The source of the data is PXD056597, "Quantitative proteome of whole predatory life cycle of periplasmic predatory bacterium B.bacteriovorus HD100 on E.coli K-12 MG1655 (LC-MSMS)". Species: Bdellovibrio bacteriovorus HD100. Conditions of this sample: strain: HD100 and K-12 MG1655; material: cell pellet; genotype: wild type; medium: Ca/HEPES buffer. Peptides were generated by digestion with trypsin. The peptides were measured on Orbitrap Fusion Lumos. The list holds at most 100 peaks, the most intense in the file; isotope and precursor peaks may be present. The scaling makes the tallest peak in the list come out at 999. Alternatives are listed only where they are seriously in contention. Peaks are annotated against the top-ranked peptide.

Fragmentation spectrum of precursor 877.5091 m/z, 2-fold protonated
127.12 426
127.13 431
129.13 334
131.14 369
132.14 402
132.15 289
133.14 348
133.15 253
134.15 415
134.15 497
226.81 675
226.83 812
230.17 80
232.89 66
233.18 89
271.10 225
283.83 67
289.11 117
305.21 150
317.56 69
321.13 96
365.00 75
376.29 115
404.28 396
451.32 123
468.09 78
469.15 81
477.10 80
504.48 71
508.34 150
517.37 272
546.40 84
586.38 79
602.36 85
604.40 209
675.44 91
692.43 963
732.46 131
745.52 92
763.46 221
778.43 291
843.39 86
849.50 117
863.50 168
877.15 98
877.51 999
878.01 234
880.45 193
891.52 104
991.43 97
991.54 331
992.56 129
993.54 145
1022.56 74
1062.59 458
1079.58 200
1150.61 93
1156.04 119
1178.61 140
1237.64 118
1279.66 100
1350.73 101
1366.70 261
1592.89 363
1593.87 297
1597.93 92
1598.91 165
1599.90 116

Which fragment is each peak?
877.51 -> parent 2+, 692.43 -> y(4), 134.15 -> reporter ion, 1062.59 -> b(8), 127.13 -> reporter ion, 127.12 -> reporter ion, 134.15 -> reporter ion, 132.14 -> reporter ion, 404.28 -> b(1), 131.14 -> reporter ion, 133.14 -> reporter ion, 129.13 -> reporter ion, 991.54 -> b(7), 132.15 -> reporter ion, 517.37 -> b(2), 133.15 -> reporter ion, 878.01 -> parent 2+ isotope, 763.46 -> y(5), 604.40 -> b(3), 1079.58 -> y(8), 863.50 -> b(6), 305.21 -> intact tag, 508.34 -> y(2), 732.46 -> b(5), 451.32 -> y(1), 1237.64 -> y(10), 376.29 -> a(1), 891.52 -> y(6), 1350.73 -> y(11), 1150.61 -> y(9), 675.44 -> b(4), 586.38 -> b(3)-H2O, 1022.56 -> y(7)

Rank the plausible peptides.
(+304.21)-VLSAGMQAPSGK(+304.21)
Certainty: 0.99

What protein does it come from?
Nitroreductase domain-containing protein (Bd0135, Q6MRF2), residues 32 to 43.

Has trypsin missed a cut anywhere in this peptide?
There are none.

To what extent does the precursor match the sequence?
The expected m/z is 877.5099, making the error -1.0 ppm.